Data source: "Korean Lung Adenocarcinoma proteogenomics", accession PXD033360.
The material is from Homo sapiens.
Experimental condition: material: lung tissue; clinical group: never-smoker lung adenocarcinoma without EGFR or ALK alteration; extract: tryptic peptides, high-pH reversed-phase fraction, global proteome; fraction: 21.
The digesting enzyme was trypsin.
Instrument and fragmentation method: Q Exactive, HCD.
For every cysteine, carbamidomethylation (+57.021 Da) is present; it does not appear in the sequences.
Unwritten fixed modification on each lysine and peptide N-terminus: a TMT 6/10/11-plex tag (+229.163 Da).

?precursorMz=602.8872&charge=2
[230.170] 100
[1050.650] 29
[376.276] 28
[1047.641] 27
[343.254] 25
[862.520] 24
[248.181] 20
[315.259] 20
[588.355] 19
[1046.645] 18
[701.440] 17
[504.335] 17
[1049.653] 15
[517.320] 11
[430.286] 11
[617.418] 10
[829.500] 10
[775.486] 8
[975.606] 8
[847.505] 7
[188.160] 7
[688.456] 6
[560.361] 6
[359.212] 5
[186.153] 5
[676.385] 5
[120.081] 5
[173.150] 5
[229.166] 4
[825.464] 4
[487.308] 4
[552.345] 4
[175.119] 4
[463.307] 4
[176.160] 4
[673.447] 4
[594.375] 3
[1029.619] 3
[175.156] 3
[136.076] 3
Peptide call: LSSALQK
Confidence: 99%
Modifications: only the fixed ones
Chemical formula: C48[13C]8H99N11[15N]2O15
Mass error: +0.5 ppm
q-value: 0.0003
Source protein: Tuftelin-interacting protein 11 (TFIP11, Q9UBB9)
Location: 574-580
Stretches of unproven order: none
Annotation: 376.276 [y1], 504.335 [y2], 617.418 [y3], 688.456 [y4], 775.486 [y5], 862.520 [y6], 343.254 [b1], 430.286 [b2], 517.320 [b3], 588.355 [b4], 701.440 [b5], 829.500 [b6], 487.308 [y2-NH3], 315.259 [a1], 560.361 [a4], 673.447 [a5], 594.375 [precursor-NH3++], 230.170 [whole tag]